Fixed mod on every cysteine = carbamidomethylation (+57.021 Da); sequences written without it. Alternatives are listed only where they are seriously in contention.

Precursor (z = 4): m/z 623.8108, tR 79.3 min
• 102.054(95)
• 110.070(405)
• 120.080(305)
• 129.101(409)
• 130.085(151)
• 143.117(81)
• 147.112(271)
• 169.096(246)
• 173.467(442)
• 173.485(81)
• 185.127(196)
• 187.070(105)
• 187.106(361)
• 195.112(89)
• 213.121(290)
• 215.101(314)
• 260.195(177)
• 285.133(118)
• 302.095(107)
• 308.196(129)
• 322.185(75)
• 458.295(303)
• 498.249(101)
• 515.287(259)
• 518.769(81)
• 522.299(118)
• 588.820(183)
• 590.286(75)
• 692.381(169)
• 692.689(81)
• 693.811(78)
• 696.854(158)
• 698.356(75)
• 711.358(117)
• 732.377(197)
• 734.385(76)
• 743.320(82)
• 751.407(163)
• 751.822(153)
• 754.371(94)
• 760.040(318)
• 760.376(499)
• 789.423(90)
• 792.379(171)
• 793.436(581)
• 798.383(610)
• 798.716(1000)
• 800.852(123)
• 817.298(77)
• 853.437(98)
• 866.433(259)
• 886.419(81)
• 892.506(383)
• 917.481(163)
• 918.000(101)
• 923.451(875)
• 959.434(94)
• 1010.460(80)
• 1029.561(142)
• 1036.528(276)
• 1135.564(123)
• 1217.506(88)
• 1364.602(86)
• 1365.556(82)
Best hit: VDGEEEKELASEFHVTSFPTLK, probability 99%
Mods: none
Elemental formula: C111H170N26O39
Intensity explained: 60%
Bond coverage: 13 of 21
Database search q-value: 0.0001
Source protein: Protein disulfide-isomerase (H4Q32_005533, A0ABQ8N100)
Position in protein: 122-143
Organism: Labeo rohita
Observed mass: 2491.214 Da
Peak labels: 102.054: imm(E) | 110.070: imm(H) | 120.080: imm(F) | 129.101: y1-H2O | 130.085: y1-NH3 | 147.112: y1 | 185.127: int(LA) | 187.070: int(GE) | 187.106: a2 | 215.101: b2 | 260.195: y2 | 285.133: int(FH) | 302.095: int(DGE) | 458.295: y4 | 515.287: y9 2+ | 588.820: y10 2+ | 696.854: y12 2+ | 732.377: y13 2+ | 760.040: y20 3+ | 760.376: y20 3+ 13C | 793.436: y7 | 798.383: y21 3+ | 798.716: y21 3+ 13C | 800.852: b14 2+ | 853.437: y15 2+ | 892.506: y8 | 917.481: y16 2+ | 1029.561: y9

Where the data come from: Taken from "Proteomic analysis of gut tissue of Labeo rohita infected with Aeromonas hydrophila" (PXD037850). The sample was prepared from Labeo rohita. The sample: material: intestine tissue; treatment: vehicle (PBS injection); time: 48 hours post infection. Digestion protease: trypsin. The mass spectrometer used was Orbitrap Fusion, with HCD as the fragmentation method.